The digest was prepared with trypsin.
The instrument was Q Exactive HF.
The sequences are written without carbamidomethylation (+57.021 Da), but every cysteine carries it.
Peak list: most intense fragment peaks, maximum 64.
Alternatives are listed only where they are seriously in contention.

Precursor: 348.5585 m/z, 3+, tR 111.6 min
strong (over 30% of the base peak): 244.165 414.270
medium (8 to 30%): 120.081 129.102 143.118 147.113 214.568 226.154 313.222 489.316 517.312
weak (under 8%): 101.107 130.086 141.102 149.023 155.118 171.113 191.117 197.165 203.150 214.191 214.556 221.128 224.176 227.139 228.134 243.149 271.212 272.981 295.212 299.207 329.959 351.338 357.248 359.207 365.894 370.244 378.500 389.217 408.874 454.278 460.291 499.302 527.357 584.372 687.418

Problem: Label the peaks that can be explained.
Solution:
244.165 → y2
414.270 → y4
517.312 → b5
120.081 → imm(F)
226.154 → y2-H2O
129.102 → y1-H2O
143.118 → internal-GL-CO
147.113 → y1
313.222 → b3
489.316 → a5
499.302 → b5-H2O
295.212 → b3-H2O
130.086 → y1-NH3
171.113 → internal-GL
460.291 → b4
101.107 → a1
357.248 → y3
228.134 → internal-GLG
584.372 → y6
687.418 → b7
389.217 → internal-LAFG
227.139 → y2-NH3
527.357 → y5
224.176 → b2-H2O
214.191 → a2

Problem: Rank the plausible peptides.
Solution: KLAFGLGLPK (99%)

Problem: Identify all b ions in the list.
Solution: b3, b4, b5 and b7.